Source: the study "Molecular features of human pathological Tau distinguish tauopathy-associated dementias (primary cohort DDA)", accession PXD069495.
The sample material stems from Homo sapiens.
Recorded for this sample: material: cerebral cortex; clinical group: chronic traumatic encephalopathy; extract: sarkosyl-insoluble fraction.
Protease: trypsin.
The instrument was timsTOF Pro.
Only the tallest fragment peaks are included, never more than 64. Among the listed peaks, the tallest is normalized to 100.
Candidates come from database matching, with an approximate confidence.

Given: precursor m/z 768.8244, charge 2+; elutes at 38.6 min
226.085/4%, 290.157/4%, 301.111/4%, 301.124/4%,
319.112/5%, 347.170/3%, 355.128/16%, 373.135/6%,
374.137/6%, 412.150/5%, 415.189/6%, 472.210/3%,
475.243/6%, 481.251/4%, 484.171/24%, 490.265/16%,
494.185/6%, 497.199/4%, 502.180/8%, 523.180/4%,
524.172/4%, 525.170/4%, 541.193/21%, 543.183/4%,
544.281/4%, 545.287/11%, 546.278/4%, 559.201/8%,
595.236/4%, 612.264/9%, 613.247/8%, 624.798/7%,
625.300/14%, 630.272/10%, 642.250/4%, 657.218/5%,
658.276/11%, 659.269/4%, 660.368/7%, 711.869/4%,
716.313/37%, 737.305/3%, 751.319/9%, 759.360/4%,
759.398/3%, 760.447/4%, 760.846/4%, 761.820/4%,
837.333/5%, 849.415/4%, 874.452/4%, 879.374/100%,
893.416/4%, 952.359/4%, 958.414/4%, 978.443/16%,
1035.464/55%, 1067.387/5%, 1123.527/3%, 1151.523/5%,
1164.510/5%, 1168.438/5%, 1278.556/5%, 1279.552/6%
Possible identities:
- EENEGVYN(-nh3)GSWGGR | likely, 70%
Annotated peaks: 879.374 = y8, 1035.464 = y10, 716.313 = y7, 484.171 = b4-H2O, 541.193 = b5-H2O, 355.128 = b3-H2O, 978.443 = y9, 658.276 = b6, 630.272 = a6, 559.201 = b5, 502.180 = b4, 1279.552 = y12 iso1, 475.243 = y4, 373.135 = b3, 1164.510 = y11, 1278.556 = y12